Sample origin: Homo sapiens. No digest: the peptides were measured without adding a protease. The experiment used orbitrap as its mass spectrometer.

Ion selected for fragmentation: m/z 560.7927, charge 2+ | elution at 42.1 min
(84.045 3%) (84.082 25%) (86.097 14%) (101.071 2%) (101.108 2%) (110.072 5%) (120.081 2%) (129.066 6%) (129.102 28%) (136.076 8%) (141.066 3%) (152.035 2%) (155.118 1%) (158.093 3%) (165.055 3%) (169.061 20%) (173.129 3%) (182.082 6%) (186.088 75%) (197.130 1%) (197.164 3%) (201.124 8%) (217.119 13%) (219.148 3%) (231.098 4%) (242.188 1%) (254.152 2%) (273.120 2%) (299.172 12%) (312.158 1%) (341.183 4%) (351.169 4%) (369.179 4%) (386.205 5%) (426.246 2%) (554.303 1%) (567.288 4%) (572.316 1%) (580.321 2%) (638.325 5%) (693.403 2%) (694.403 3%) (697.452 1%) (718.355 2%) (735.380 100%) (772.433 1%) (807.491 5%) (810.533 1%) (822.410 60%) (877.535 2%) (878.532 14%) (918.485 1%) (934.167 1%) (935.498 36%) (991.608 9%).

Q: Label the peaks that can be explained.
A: 84.045: immonium Q-NH3 | 86.097: immonium L/I | 101.071: immonium Q | 129.066: int. GA | 136.076: immonium Y | 158.093: a2 | 169.061: b2-NH3 | 173.129: int. LS-CO | 182.082: y1 | 186.088: b2 | 201.124: int. LS | 299.172: b3 | 369.179: b4-NH3 | 386.205: b4 | 426.246: int. PATR | 554.303: int. PATRGA | 567.288: y5 | 638.325: y6 | 718.355: y7-NH3 | 735.380: y7 | 822.410: y8 | 935.498: y9

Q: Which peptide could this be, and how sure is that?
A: GQLSPATRGAY (0.99)

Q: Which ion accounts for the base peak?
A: m/z: 735.380 | Ion: y7 | Description: the last 7 residues (PATRGAY), charge 1+

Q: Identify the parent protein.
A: Plectin (PLEC, Q15149), residues 717 to 727.

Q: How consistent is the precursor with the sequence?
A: Calculated m/z 560.7909 implies an error of +3.2 ppm.